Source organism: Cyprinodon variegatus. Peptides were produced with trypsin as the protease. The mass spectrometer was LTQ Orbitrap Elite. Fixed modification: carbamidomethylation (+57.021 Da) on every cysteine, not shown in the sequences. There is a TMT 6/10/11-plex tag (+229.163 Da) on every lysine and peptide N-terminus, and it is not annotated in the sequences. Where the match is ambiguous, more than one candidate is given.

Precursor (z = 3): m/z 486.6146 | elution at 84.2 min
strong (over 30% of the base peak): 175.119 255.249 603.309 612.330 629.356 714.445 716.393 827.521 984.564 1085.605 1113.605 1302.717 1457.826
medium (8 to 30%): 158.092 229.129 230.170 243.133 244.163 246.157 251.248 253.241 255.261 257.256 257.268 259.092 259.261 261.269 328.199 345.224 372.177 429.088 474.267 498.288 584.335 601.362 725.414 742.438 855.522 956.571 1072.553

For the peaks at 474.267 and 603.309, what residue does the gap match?
Gap 129.042: glutamate (E), residue mass 129.043.

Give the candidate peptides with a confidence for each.
RENLLEEVAR
Match probability: 99%

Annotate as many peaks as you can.
a4 714.445
b7 1113.605
prec 1457.826
b3-NH3 612.330
b6 984.564
y5 603.309
y1 175.119
b3 629.356
y6 716.393
y4 474.267
b2-NH3 498.288
b5 855.522
a3 601.362
b4 742.438
whole tag 230.170
a6 956.571
y2-NH3 229.129
y3 345.224
b4-NH3 725.414
internal-EE 259.092
y1-NH3 158.092
y9 1072.553
y2 246.157
y3-NH3 328.199
internal-LEE 372.177
internal-LE 243.133

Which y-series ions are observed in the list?
y1, y2, y3, y4, y5, y6 and y9.

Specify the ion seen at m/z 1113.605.
m/z 1113.605 = b7; the first 7 residues (RENLLEE), charge 1+.